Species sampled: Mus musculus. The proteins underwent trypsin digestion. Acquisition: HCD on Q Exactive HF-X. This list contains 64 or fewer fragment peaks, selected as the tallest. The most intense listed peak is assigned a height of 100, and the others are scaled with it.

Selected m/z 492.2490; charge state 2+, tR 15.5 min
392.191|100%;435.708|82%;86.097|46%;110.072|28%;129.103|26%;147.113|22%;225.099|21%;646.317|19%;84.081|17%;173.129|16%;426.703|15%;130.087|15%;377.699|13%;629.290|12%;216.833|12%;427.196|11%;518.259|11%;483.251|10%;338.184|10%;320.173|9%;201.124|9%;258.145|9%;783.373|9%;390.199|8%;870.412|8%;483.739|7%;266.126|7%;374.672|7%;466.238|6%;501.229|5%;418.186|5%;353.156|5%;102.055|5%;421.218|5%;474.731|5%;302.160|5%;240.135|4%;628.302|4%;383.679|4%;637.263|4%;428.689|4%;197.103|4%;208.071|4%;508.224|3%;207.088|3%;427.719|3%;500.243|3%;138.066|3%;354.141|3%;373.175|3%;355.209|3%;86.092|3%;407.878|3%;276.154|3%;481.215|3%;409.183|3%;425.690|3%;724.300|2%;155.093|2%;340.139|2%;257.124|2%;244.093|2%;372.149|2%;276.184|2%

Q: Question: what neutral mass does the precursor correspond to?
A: Result 982.483 Da; calc: (m/z − 1.00728) × 2.

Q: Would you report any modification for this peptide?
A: No, none to report.

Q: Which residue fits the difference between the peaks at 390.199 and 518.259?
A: With a residue mass of 128.059, glutamine (Q) matches the gap of 128.060.

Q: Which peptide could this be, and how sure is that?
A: ISHQQNEK
Probability correct: 99%

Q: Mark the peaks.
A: 84.08: imm. K-NH3, 86.10: imm. L/I, 102.06: imm. E, 110.07: imm. H, 129.10: y1-H2O, 130.09: y1-NH3, 147.11: y1, 173.13: a2, 197.10: int(SH-CO), 201.12: b2, 207.09: int(SH-H2O), 225.10: int(SH), 244.09: int(NE), 257.12: int(QQ), 258.15: y2-H2O, 266.13: int(HQ), 276.15: y2, 320.17: b3-H2O, 338.18: b3, 353.16: int(SHQ), 354.14: int(QNE-H2O), 372.15: int(QNE), 373.18: y3-NH3, 383.68: y6-NH3^2, 390.20: y3, 392.19: y6^2, 426.70: y7-H2O^2, 427.20: y7-NH3^2, 435.71: y7^2, 466.24: b4, 481.22: int(SHQQ), 483.25: precursor-H2O^2, 483.74: precursor-NH3^2, 500.24: y4-H2O, 501.23: y4-NH3, 508.22: int(HQQN), 518.26: y4, 628.30: y5-H2O, 629.29: y5-NH3, 646.32: y5, 783.37: y6, 870.41: y7

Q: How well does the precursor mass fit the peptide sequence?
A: Using the theoretical m/z of 492.2489, one obtains an error of +0.2 ppm.